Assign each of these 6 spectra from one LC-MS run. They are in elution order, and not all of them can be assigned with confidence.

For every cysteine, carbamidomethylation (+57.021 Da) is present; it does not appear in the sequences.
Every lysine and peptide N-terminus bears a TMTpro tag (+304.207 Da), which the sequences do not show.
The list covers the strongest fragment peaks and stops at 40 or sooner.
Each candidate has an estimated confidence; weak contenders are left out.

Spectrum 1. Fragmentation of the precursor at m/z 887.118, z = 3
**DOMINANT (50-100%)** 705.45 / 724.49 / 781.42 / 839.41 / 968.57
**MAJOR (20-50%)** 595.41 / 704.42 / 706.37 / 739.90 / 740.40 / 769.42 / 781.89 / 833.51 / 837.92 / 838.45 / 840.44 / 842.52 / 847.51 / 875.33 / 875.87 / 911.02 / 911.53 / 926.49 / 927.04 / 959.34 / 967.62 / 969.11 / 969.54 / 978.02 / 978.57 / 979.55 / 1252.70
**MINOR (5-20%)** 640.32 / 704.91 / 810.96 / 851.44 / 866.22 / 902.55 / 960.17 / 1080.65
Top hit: TPSDHHNWQATLQN(+0.98)ESGK
Est. probability: 80%
Other contenders: TPSDHHNWQATLQ(+0.98)NESGK, 15%
Too few site-determining ions to place the modification firmly.
Peak assignments for the first candidate:
* 595.41 = y3
* 724.49 = y4
* 839.41 = y5
* 967.62 = y6
* 1080.65 = y7
* 1252.70 = y9
* 978.02 = y14²⁺
* 705.45 = b4
* 842.52 = b5
* 704.42 = b9²⁺
* 739.90 = b10²⁺
* 911.02 = b13²⁺
* 968.57 = b14²⁺
* 706.37 = b4 isotope
* 840.44 = y5 isotope

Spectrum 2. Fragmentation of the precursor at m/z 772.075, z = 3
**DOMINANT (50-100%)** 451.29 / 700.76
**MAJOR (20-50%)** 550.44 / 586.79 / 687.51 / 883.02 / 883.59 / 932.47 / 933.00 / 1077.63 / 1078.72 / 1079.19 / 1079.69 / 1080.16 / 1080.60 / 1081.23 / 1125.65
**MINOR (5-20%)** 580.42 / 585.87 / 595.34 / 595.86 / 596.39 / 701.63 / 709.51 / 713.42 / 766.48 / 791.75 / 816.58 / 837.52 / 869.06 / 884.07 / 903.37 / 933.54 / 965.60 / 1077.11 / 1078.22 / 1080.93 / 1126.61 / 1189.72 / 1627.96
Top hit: QYLQQCPFEEHVK
Est. probability: 99%
Modifications: only the fixed ones
Peak assignments:
* 451.29 = y1
* 550.44 = y2
* 687.51 = y3
* 816.58 = y4
* 1189.72 = y7
* 595.34 = y7²⁺
* 709.51 = b3
* 837.52 = b4
* 965.60 = b5
* 1125.65 = b6
* 1627.96 = b10
* 883.02 = b11²⁺
* 932.47 = b12²⁺
* 766.48 = prec-H2O³⁺
* 1126.61 = b6 isotope

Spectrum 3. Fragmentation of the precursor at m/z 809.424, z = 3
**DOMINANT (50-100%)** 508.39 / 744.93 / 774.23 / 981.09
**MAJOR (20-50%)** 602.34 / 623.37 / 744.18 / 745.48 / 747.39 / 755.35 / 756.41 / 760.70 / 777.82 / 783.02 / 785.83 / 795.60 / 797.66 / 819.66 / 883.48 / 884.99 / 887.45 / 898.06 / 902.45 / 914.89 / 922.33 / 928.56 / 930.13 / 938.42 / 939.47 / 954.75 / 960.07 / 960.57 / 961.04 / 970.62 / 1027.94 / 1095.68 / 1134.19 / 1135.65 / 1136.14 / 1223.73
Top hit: SFTDGALVQHQEWDGK
Est. probability: 85%
Modifications: only the fixed ones | Species: Macaca mulatta
Peak assignments:
* 508.39 = y2
* 623.37 = y3
* 938.42 = y5
* 602.34 = y7²⁺
* 755.35 = b4
* 883.48 = b6
* 1095.68 = b8
* 1223.73 = b9
* 744.93 = b11²⁺
* 902.45 = b13²⁺
* 960.07 = b14²⁺
* 884.99 = y13-H2O²⁺
* 756.41 = b4 isotope

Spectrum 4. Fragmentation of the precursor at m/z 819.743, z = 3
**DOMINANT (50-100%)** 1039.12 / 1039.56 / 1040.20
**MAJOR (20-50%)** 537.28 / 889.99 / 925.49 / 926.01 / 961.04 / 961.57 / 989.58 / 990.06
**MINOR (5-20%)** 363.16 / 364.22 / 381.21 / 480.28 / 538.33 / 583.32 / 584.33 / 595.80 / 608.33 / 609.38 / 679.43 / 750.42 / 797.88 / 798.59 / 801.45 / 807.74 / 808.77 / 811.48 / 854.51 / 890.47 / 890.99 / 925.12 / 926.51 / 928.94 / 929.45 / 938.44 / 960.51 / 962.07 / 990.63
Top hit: NTGMETPTGVCAALAAAGVQPH
Est. probability: 90%
Modifications: only the fixed ones
Peak assignments:
* 381.21 = y3
* 480.28 = y4
* 537.28 = y5
* 608.33 = y6
* 679.43 = y7
* 750.42 = y8
* 583.32 = y12²⁺
* 938.44 = b6
* 797.88 = b13²⁺
* 854.51 = b14²⁺
* 889.99 = b15²⁺
* 925.49 = b16²⁺
* 961.04 = b17²⁺
* 989.58 = b18²⁺
* 1039.12 = b19²⁺
* 363.16 = y3-H2O
* 364.22 = y3-NH3
* 960.51 = y20-H2O²⁺
* 538.33 = y5 isotope
* 609.38 = y6 isotope

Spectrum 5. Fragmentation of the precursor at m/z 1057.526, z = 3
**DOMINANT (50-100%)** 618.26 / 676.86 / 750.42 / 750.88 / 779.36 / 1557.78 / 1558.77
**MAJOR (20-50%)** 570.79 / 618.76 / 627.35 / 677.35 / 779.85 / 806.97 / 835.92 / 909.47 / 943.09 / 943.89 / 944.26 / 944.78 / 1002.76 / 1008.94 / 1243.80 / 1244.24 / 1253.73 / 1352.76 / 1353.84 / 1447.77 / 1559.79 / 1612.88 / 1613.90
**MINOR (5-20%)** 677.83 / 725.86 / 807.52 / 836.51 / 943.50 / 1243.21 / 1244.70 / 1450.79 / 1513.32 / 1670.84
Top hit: AQGFTEDSIVFLPQTDKCM(+15.99)TEQ as its M+1 isotope
Est. probability: 90%
Modifications: oxidation on M19
Peak assignments:
* 1557.78 = y10
* 779.36 = y10²⁺
* 1670.84 = y11
* 835.92 = y11²⁺
* 909.47 = y12²⁺
* 1253.73 = b9
* 627.35 = b9²⁺
* 1352.76 = b10
* 750.42 = b11²⁺
* 1612.88 = b12
* 806.97 = b12²⁺
* 1243.80 = b17²⁺
* 1447.77 = b20²⁺
* 1353.84 = b10 isotope
* 1558.77 = y10 isotope
* 1613.90 = b12 isotope

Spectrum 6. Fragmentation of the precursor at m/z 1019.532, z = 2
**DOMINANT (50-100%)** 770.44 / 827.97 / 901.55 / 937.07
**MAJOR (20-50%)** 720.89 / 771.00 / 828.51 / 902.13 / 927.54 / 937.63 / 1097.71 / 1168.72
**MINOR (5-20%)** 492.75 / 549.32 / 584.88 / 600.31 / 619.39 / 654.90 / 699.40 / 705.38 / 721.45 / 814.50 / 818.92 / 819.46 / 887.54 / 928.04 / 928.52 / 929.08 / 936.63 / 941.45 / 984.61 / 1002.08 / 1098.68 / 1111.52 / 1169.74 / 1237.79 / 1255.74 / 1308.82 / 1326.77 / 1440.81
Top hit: GTHVDLGLASANVDFAF
Est. probability: 99%
Modifications: only the fixed ones
Peak assignments:
* 941.45 = y9
* 1111.52 = y11
* 600.31 = b3
* 699.40 = b4
* 814.50 = b5
* 927.54 = b6
* 984.61 = b7
* 1097.71 = b8
* 549.32 = b8²⁺
* 1168.72 = b9
* 584.88 = b9²⁺
* 1255.74 = b10
* 1326.77 = b11
* 1440.81 = b12
* 720.89 = b12²⁺
* 770.44 = b13²⁺
* 827.97 = b14²⁺
* 901.55 = b15²⁺
* 937.07 = b16²⁺
* 1237.79 = b10-H2O
* 1308.82 = b11-H2O
* 928.04 = b16-H2O²⁺
* 1098.68 = b8 isotope
* 1169.74 = b9 isotope

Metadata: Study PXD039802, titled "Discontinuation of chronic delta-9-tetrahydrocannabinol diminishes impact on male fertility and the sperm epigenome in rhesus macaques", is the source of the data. Biological source: Macaca mulatta. Experimental condition: run type: fraction series; material: seminal fluid; mixed conditions: pre-THC, moderate THC, heavy THC and post-discontinuation samples plus pooled reference. Enzyme used for proteolysis: trypsin. The instrument used was Orbitrap Fusion. Low-resolution MS/MS; allow 0.5 m/z on fragment masses.